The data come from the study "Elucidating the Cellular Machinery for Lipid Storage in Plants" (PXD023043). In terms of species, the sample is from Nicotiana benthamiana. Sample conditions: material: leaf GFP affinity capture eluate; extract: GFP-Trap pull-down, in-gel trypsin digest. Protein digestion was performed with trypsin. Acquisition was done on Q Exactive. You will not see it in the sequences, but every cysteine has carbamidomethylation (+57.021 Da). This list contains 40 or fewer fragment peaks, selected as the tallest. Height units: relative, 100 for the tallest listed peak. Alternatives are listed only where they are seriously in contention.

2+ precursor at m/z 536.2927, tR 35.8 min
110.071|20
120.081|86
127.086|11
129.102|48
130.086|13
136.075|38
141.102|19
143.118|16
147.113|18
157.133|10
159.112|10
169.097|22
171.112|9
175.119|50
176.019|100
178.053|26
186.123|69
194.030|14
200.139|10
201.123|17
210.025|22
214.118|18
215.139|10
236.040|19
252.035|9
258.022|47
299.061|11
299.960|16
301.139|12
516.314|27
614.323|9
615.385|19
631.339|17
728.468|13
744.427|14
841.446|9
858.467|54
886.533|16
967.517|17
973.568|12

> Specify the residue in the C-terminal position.
R, that is, arginine.

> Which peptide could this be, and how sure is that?
NVNLDEIVR
How sure: very high, 99%
Lower-ranked matches: none found

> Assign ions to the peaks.
mz,ion
175.119,y1
186.123,a2
214.118,b2
516.314,y4
631.339,y5
744.427,y6
841.446,y7-NH3
858.467,y7

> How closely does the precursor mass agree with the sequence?
Theoretical m/z = 536.2933, thus error = -1.1 ppm.